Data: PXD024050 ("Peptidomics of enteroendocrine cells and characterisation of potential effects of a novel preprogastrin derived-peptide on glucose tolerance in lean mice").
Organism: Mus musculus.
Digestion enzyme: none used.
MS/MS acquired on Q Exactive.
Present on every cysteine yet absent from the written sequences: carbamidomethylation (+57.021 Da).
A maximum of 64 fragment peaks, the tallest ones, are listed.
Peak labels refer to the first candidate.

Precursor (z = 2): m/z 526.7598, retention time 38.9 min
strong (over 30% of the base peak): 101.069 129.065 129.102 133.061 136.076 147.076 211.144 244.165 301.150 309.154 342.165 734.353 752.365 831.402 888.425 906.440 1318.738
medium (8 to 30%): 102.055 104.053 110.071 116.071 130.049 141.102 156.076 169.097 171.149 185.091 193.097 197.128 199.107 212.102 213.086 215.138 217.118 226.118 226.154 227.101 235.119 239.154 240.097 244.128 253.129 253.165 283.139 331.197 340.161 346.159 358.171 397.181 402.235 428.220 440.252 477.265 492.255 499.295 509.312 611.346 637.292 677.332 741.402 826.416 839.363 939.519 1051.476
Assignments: 147.076 y_2; 301.150 y_4; 358.171 y_5; 129.065 b_2; 283.139 b_4; 340.161 b_5; 397.181 b_6; 752.365 b_11; 906.440 b_13; 492.255 b_7-H2O; 677.332 b_10-H2O; 734.353 b_11-H2O; 831.402 b_12-H2O; 888.425 b_13-H2O; 101.069 a_2; 212.102 int(GPG); 226.118 int(AGP)
Assignment: GAGPGGLGGAGPGAG (very high)
Modifications: none
Mass error: +0.4 ppm
Matched intensity: 36%
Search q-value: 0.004